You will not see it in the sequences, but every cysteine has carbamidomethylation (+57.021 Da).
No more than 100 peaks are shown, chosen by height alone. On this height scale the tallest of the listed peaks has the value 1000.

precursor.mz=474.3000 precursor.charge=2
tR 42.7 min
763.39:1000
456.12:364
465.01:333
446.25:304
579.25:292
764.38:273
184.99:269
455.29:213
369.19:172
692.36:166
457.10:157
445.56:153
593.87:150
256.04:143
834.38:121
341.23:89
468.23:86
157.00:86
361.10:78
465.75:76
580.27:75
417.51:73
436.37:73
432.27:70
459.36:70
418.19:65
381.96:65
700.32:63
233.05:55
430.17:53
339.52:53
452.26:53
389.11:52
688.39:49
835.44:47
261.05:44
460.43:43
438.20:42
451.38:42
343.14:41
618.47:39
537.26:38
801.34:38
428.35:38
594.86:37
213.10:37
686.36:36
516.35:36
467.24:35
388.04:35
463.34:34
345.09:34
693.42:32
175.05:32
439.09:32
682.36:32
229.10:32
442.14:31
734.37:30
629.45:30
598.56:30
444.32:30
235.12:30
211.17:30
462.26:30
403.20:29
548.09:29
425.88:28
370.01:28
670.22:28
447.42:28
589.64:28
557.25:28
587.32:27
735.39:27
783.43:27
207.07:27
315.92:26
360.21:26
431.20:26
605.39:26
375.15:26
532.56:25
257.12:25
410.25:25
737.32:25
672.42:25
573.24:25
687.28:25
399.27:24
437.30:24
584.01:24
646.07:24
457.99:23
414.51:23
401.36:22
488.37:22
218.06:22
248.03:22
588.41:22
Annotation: y2+ +AK = 218.06, y4+ +TI = 432.27, y5+ +F = 579.25, y6+ +L = 692.36, y7+ +A = 763.39, y8+ +A = 834.38, b2+ +IA = 184.99, b3+ +A = 256.04, b4+ +L = 369.19, b8+ = 801.34, b8-H2O+ = 783.43, a2+ = 157.00, prec-H2O++ = 465.01, b4+ isotope = 370.01, y5+ isotope = 580.27, y6+ isotope = 693.42, y7+ isotope = 764.38, y8+ isotope = 835.44
Top candidate: IAALFTIAK, probability 99%
Modified residues: none; Chemical formula: C46H78N10O11; Matched intensity: 43%; Bond coverage: 7 of 8; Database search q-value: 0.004; Neutral mass: 946.585 Da; Termini: one end was not made by the enzyme

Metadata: Sample details: run type: standard; material: synthetic tryptic peptide pool. Instrument: Orbitrap Fusion ETD (fragmentation by CID). Fragment m/z values are accurate only to about 0.5. Source: synthetic peptides.